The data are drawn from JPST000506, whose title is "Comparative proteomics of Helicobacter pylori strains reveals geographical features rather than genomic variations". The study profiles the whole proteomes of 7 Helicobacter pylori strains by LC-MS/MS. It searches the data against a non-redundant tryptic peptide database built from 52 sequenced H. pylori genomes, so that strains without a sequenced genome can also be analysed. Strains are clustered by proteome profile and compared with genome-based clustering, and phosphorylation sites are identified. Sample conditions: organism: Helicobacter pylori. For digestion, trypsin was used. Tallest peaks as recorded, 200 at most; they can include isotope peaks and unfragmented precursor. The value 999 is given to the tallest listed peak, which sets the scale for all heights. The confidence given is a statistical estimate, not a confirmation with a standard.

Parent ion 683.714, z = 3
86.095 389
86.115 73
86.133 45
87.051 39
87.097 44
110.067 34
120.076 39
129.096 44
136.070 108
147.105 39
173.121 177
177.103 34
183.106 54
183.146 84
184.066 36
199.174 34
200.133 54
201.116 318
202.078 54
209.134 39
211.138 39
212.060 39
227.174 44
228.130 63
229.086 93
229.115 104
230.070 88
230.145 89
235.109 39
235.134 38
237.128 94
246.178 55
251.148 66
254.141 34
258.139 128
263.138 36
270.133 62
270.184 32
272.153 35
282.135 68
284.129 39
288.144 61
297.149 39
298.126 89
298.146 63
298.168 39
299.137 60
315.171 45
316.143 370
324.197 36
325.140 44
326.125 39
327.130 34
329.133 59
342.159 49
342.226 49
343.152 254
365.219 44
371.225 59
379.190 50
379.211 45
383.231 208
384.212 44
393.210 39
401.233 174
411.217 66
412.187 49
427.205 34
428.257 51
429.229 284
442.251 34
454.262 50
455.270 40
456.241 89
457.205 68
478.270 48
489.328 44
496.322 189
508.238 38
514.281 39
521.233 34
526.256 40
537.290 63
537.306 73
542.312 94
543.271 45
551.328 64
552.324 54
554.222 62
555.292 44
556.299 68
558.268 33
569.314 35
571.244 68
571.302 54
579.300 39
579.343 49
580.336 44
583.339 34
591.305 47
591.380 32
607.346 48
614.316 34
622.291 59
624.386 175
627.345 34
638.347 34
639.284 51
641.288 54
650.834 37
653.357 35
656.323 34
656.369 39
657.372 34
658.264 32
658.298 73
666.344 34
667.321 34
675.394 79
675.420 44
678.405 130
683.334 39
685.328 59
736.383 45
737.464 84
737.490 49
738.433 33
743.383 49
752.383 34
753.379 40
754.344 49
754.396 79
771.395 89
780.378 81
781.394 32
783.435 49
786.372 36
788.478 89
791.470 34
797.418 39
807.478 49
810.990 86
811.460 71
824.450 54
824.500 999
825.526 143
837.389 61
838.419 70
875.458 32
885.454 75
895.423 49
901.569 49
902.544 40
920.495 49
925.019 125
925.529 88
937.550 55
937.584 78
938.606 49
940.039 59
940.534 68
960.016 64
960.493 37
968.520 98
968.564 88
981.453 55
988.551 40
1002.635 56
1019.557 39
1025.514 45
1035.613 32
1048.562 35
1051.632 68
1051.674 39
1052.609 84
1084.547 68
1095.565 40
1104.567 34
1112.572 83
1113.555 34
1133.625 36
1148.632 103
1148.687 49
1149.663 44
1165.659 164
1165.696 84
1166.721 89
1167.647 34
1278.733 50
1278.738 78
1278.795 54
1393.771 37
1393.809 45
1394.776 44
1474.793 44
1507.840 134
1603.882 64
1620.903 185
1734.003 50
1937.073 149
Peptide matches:
  ISDILNDINNISLQLHVK (confidence 0.99)
Modified residues: none
Calculated monoisotopic mass: 2048.1266 Da
Bonds covered: 15 of 17
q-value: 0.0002
Residues whose order the peaks leave open: L15-H16, V17-K18
Identified fragments:
- y7, 824.50
- L/I immonium, 86.10
- b4, 429.23
- y4, 496.32
- y14, 1620.90
- y5, 624.39
- y10, 1165.66
- y13, 1507.84
- y16²⁺, 925.02
- y10-NH3, 1148.63
- y17²⁺, 968.52
- b5, 542.31
- b7, 771.40
- y6, 737.46
- b10, 1112.57
- y11, 1278.74
- y8, 937.58
- internal-NDIN, 457.21
- y9, 1051.63
- b4-H2O, 411.22
- y17-NH3²⁺, 960.02
- y14-NH3, 1603.88
- b3-H2O, 298.15
- y2, 246.18
- y15, 1734.00
- y7-NH3, 807.48
- y5-NH3, 607.35
- internal-QLH, 379.21
- y12 iso1, 1394.78
- b7-H2O, 753.38
- b6, 656.37
- y12, 1393.77
- b6-H2O, 638.35
- y10²⁺, 583.34
- b6 iso1, 657.37